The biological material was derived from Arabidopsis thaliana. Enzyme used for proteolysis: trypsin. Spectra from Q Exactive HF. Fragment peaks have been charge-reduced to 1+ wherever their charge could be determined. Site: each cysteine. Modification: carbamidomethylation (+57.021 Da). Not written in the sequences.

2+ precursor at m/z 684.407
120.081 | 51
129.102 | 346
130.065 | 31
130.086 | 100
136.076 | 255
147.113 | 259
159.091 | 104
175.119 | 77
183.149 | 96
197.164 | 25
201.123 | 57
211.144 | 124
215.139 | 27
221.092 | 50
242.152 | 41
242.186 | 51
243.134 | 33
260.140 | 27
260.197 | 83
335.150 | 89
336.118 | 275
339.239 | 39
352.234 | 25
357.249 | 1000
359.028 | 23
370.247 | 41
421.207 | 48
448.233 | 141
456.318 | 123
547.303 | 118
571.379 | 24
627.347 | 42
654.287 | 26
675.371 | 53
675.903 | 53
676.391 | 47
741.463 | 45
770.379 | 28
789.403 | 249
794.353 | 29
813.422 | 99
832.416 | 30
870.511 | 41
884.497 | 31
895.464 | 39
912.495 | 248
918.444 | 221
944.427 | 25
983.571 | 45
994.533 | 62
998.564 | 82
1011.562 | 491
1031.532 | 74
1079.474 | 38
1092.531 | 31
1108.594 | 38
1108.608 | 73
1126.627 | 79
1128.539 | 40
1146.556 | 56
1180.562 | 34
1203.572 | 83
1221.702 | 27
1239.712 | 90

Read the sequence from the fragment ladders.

The precursor sits at m/z 684.407 with charge 2+, so the neutral mass is 1366.799 Da.

Take water plus a proton (19.018) as the start and read the y series from the C-terminus:
y1 147.113: +128.095 = K
y2 260.197: +113.084 = L/I
y3 357.249: +97.052 = P
y4 456.318: +99.069 = V
y6 741.463: +285.145 = a gap, perhaps E + R, or V + W
y7 870.511: +129.048 = E
y8 998.564: +128.053 = Q
y9 1126.627: +128.063 = Q
y10 1239.712: +113.085 = L/I
Last y ion to whole peptide (MH+): 128.09 = K

b-ion series, N-terminus onward, starting at 1.007 (a proton):
b2 242.186: +241.179 = a gap, perhaps K + L/I
b3 370.247: +128.061 = Q
b5 627.347: +257.100 = a gap, perhaps A + W, or C(+57.02) + P, or E + Q
b6 813.422: +186.075 = W
b7 912.495: +99.073 = V
b8 1011.562: +99.067 = V
b9 1108.608: +97.046 = P
b10 1221.702: +113.094 = L/I
Step from the last b ion to MH+ less water: 128.09 = K

For the matched peptide, KLQQEWVVPLK, the calculated mass is 1366.797 Da. The ladders do not distinguish L from I.

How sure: 99%
Assigned peaks:
  357.249 y3
  1011.562 b8
  129.102 y1-H2O
  147.113 y1
  912.495 b7
  448.233 b7-NH3 2+
  211.144 int PL
  456.318 y4
  159.091 immonium W
  130.086 y1-NH3
  813.422 b6
  183.149 int PL-CO
  1239.712 y10
  260.197 y2
  998.564 y8
  1126.627 y9
  1108.608 b9
  994.533 b8-NH3
  242.186 b2
  983.571 a8
  741.463 y6
  627.347 b5
  370.247 b3
  870.511 y7
  242.152 int LQ
  339.239 y3-H2O
  895.464 b7-NH3
  884.497 a7
  1221.702 b10
  352.234 b3-H2O